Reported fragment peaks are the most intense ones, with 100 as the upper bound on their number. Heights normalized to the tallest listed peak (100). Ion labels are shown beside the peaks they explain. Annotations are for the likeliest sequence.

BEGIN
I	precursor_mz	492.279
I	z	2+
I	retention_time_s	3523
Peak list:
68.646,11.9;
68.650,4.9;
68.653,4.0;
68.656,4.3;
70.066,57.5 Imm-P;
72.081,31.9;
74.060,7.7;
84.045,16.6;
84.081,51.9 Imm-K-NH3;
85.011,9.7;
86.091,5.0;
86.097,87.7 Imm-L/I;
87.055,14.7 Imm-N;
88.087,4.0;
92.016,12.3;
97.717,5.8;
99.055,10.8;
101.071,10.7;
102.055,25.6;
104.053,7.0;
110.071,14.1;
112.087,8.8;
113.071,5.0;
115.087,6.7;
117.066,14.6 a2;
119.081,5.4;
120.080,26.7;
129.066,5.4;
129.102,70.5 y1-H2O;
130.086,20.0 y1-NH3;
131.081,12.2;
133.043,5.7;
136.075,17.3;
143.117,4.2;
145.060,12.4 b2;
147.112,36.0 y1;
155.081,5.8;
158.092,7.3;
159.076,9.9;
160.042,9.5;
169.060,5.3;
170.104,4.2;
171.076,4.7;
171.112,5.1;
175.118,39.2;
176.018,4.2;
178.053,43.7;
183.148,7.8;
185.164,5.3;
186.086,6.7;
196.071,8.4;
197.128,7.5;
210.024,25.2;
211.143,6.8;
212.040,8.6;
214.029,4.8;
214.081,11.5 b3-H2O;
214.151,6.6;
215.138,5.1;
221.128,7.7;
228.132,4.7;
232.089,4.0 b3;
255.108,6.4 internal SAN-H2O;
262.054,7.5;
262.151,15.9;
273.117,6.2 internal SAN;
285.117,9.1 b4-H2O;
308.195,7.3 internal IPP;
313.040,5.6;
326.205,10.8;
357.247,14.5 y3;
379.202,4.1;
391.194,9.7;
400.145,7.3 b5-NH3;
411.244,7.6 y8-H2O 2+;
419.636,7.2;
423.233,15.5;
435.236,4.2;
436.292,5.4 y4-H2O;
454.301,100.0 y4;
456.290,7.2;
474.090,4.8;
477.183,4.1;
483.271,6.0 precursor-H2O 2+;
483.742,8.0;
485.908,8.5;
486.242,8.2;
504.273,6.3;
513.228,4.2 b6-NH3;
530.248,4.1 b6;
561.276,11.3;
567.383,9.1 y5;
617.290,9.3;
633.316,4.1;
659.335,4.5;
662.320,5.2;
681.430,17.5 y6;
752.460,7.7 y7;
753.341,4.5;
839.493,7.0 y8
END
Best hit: GSSANIPPLK
How sure: near certain, 99%
Molecular formula: C43H74N12O14
Explained intensity: 46%
Cleavages seen: 7 of 9
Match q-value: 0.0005
Observed mass: 982.543 Da
Cleavage: one end was not made by the enzyme
Order not shown by the fragments: G1-S2, P8-L9

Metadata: Organisms in this study: Homo sapiens and Mus musculus. Peptides were generated by digestion with trypsin. MS used: Q Exactive.